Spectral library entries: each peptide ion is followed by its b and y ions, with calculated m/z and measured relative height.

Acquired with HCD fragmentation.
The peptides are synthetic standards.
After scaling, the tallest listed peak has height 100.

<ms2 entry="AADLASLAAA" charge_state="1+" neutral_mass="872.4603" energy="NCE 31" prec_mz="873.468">
<productMz>143.081 161.092 258.108 371.193 442.230 529.262 642.346 713.383</productMz>
<ab>23 8 30 61 100 20 16 13</ab>
<assignment>"b2+" "y2+" "b3+" "b4+" "b5+" "b6+" "b7+" "b8+"</assignment>
</ms2>

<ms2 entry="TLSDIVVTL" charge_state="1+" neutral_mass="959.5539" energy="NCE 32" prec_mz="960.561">
<productMz>215.139 233.150 302.171 417.198 530.282 629.350 728.419</productMz>
<ab>38 12 10 100 53 34 6</ab>
<assignment>"b2+" "y2+" "b3+" "b4+" "b5+" "b6+" "b7+"</assignment>
</ms2>

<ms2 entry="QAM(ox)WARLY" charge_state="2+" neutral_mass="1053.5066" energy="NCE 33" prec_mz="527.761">
<productMz>182.081 200.103 295.165 347.138 380.682 428.213 437.224 451.266 522.303 708.383 760.356 855.418 873.440 926.455</productMz>
<ab>22 9 9 5 2 9 12 33 75 100 3 26 3 10</ab>
<assignment>"y1+" "b2+" "y2+" "b3+" "b6++" "y6++" "b7++" "y3+" "y4+" "y5+" "b6+" "y6+" "b7+" "y7+"</assignment>
</ms2>